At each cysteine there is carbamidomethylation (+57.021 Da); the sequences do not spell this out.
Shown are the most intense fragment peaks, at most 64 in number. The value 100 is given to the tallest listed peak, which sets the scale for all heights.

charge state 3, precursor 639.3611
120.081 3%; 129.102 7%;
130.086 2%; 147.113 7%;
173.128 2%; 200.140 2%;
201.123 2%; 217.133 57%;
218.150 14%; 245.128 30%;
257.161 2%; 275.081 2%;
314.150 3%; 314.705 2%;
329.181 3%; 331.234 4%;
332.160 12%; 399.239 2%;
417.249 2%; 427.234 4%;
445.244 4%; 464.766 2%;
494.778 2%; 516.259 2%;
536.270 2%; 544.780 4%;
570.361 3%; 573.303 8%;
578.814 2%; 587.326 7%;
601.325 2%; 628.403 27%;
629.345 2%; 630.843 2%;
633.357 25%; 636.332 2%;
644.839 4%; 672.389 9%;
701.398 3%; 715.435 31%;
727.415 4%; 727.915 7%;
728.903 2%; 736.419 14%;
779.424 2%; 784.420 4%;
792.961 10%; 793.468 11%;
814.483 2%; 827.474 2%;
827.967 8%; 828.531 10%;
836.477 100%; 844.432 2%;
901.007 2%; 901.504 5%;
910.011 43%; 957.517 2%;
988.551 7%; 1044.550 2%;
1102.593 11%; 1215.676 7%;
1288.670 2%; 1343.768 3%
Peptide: PFSIQKLNCLSPSLIAK
Certainty: 99%
Monoisotopic mass: 1915.0601 Da
Share of listed intensity explained: 92%
Cleavages seen: 14 of 16
Precursor neutral mass: 1915.061 Da
Identified fragments: y1 = 147.113, y2 = 218.150, y3 = 331.234, y6 = 628.403, y6^2 = 314.705, y7 = 715.435, y9 = 988.551, y9^2 = 494.778, y10 = 1102.593, y11 = 1215.676, y12 = 1343.768, y12^2 = 672.389, y13^2 = 736.419, y14^2 = 792.961, y15^2 = 836.477, y16^2 = 910.011, b2 = 245.128, b3 = 332.160, b4 = 445.244, b5 = 573.303, b6 = 701.398, b7 = 814.483, b8^2 = 464.766, b9^2 = 544.780, b10^2 = 601.325, b11 = 1288.670, b11^2 = 644.839, y1-H2O = 129.102, y1-NH3 = 130.086, y2-H2O = 200.140, y2-NH3 = 201.123, y13-H2O^2 = 727.415, y15-H2O^2 = 827.474, y15-NH3^2 = 827.967, y16-H2O^2 = 901.007, y16-NH3^2 = 901.504, b3-H2O = 314.150, b4-H2O = 427.234, b9-NH3^2 = 536.270, b11-NH3^2 = 636.332, b14-H2O^2 = 784.420, a2 = 217.133, a4 = 417.249, precursor-H2O^3 = 633.357, internal-QK = 257.161, internal-NC = 275.081, internal-SIQ = 329.181, internal-KLNC = 516.259, F immonium = 120.081, y14^2+i = 793.468

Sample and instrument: Recorded for this sample: run type: standard. Fragmentation was done with HCD. The peptides are synthetic standards.